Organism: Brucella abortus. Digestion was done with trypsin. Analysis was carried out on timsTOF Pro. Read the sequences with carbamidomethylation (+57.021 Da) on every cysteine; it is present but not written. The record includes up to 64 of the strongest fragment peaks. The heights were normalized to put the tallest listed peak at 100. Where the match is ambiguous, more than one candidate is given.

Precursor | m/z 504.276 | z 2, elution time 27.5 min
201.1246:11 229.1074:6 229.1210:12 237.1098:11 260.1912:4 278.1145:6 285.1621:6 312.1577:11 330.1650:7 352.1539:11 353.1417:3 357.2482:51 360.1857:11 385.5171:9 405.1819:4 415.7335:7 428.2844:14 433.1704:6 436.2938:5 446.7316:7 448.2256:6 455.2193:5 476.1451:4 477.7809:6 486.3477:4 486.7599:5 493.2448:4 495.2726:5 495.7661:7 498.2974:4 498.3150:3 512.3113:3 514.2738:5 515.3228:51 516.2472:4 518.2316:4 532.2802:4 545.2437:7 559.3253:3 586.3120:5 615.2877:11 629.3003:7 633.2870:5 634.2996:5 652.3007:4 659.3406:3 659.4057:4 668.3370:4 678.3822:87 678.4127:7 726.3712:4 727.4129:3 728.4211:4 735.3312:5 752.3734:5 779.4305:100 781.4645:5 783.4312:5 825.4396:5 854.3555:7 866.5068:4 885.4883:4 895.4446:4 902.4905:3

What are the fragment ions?
357.2482 (y3), 428.2844 (y4), 515.3228 (y5), 678.3822 (y6), 779.4305 (y7), 229.1210 (b2), 330.1650 (b3), 498.2974 (y5-NH3), 312.1577 (b3-H2O), 633.2870 (b6-H2O), 201.1246 (a2), 495.2726 (precursor-H2O^2), 495.7661 (precursor-NH3^2)

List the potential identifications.
DLTYSAPLK
Confidence in the match: 0.99
Could also be: n/a

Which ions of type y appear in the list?
y3, y4, y5, y6 and y7.

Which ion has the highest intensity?
m/z 779.4305 is labelled y7, which refers to the last 7 residues (TYSAPLK), charge 1+.

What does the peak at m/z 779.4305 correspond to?
Identity of m/z 779.4305: y7 - the last 7 residues (TYSAPLK), charge 1+.

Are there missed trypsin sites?
Missed sites: 0.